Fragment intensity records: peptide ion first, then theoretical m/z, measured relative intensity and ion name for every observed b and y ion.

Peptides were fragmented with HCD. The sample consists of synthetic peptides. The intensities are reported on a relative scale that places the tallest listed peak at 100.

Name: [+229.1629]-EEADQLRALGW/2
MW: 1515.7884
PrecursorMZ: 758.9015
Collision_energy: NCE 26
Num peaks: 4
536.285 33 b7(2+)
628.346 33 b9(2+)
674.319 100 b4
843.484 100 y7

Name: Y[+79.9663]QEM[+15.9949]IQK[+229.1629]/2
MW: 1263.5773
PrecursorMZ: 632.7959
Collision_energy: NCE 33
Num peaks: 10
372.096 49 b2
376.276 65 y1
382.731 6 y4(2+)
501.138 23 b3
504.334 100 y2
617.418 60 y3
648.174 19 b4
761.258 4 b5
764.454 23 y4
893.496 29 y5

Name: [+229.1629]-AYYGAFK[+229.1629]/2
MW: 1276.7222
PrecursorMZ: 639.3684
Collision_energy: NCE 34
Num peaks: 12
301.207 100 b1
376.276 79 y1
464.271 75 b2
523.344 37 y2
594.381 18 y3
627.334 64 b3
651.403 81 y4
684.355 29 b4
755.393 38 b5
814.466 72 y5
902.461 20 b6
977.529 71 y6

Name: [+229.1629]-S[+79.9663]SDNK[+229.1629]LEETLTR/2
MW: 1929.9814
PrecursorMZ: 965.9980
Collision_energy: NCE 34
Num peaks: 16
175.119 64 y1
276.167 18 y2
389.251 14 y3
397.169 7 b1
490.298 63 y4
599.228 8 b3
609.866 6 y8(2+)
619.341 46 y5
666.888 100 y9(2+)
724.401 7 y10(2+)
748.384 15 y6
767.917 25 y11(2+)
861.468 18 y7
1218.725 8 y8
1332.768 46 y9
1534.827 6 y11

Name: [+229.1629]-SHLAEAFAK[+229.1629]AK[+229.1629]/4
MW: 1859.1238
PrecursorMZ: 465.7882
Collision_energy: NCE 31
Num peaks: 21
227.634 19 b2(2+)
284.176 30 b3(2+)
317.202 4 b1
319.695 31 b4(2+)
365.243 7 y6(3+)
376.276 22 y1
384.216 31 b5(2+)
402.789 16 y3(2+)
419.735 22 b6(2+)
438.308 38 y4(2+)
447.313 9 y2
454.261 100 b2
511.842 56 y5(2+)
547.360 59 y6(2+)
567.345 13 b3
611.882 71 y7(2+)
638.382 7 b4
647.400 58 y8(2+)
703.942 4 y9(2+)
767.425 3 b5
838.462 4 b6

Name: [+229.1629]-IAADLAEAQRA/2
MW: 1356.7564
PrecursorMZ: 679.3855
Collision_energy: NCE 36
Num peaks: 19
246.156 9 y2
343.254 85 b1
374.215 16 y3
414.291 40 b2
445.252 57 y4
485.328 18 b3
574.294 6 y5
600.355 100 b4
634.862 21 b10(2+)
645.331 10 y6
713.440 34 b5
758.416 71 y7
784.477 33 b6
873.442 12 y8
913.519 33 b7
944.480 23 y9
984.556 12 b8
1015.517 45 y10
1112.615 4 b9

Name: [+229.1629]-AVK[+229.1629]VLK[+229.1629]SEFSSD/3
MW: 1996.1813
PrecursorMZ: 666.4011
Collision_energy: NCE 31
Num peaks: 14
134.045 27 y1
221.077 41 y2
301.207 50 b1
379.270 82 b3(2+)
400.276 27 b2
428.805 100 b4(2+)
485.347 86 b5(2+)
663.976 45 b6(2+)
772.013 55 b8(2+)
799.464 50 y10(2+)
845.547 32 b9(2+)
848.998 64 y11(2+)
1028.510 55 y7
1141.594 27 y8

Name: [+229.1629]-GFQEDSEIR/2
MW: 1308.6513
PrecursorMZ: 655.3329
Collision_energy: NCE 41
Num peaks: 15
175.119 84 y1
287.192 26 b1
288.203 100 y2
417.246 3 y3
434.260 30 b2
504.278 69 y4
562.319 30 b3
619.305 12 y5
691.361 17 b4
748.347 4 y6
806.388 56 b5
876.406 10 y7
893.420 21 b6
1022.463 19 b7
1023.474 14 y8

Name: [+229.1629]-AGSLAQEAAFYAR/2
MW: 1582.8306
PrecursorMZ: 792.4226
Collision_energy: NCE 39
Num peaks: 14
175.119 100 y1
246.156 9 y2
301.207 38 b1
358.229 24 b2
409.219 10 y3
445.261 40 b3
558.345 50 b4
627.325 8 y5
629.382 45 b5
698.362 35 y6
757.441 26 b6
886.483 27 b7
957.520 16 b8
1026.500 13 y9

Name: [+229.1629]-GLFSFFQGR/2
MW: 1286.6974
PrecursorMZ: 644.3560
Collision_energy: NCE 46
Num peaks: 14
175.119 62 y1
232.140 22 y2
287.192 70 b1
360.199 15 y3
400.276 70 b2
507.267 14 y4
547.344 69 b3
634.376 100 b4
654.336 8 y5
741.368 10 y6
781.445 23 b5
888.436 7 y7
928.513 3 b6
1001.520 3 y8

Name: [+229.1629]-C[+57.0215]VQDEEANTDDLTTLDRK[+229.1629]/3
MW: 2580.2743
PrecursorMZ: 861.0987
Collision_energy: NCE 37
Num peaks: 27
266.692 67 y2(2+)
376.276 27 y1
390.201 42 b1
431.271 5 y5(2+)
481.795 4 y6(2+)
489.269 21 b2
532.377 17 y2
538.337 58 y7(2+)
595.851 42 y8(2+)
617.328 17 b3
647.404 4 y3
653.364 3 y9(2+)
703.888 6 y10(2+)
732.355 40 b4
760.910 4 y11(2+)
796.428 8 y12(2+)
860.949 100 y13(2+)
925.471 10 y14(2+)
962.583 4 y6
982.984 6 y15(2+)
990.440 19 b6
1047.013 4 y16(2+)
1061.477 11 b7
1075.667 8 y7
1096.548 4 y17(2+)
1190.694 7 y8
1506.622 5 b11